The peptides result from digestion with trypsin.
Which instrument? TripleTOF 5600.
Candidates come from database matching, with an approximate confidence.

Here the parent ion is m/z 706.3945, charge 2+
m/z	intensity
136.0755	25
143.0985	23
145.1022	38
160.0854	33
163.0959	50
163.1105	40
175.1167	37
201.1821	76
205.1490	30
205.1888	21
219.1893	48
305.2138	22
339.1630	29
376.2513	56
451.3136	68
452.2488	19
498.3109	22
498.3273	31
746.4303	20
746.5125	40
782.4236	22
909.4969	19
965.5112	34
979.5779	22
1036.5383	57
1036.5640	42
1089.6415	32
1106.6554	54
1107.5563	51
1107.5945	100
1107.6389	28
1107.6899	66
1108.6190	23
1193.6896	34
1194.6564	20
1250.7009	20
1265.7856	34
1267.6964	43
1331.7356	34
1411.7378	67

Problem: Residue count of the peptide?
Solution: 10 residues long.

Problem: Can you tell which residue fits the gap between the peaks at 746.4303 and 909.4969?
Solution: The distance between the peaks is 163.0666, which fits the residue mass of tyrosine (Y), 163.0633.

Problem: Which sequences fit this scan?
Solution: (+304.21)-AAGEIYSQIR, near certain

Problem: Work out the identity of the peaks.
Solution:
  136.0755 imm Y
  175.1167 y1
  305.2138 intact tag
  376.2513 b1
  746.4303 b5
  909.4969 b6
  965.5112 y8
  1036.5383 y9
  1107.5563 b8-NH3

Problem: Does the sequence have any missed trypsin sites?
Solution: No site was missed.

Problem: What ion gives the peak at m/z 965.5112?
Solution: Peak m/z 965.5112 -> y8: the last 8 residues (GEIYSQIR), charge 1+.

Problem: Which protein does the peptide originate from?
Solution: 1-aminocyclopropane-1-carboxylate deaminase (TEU_04190, A0A097QT05), residues 170 to 179.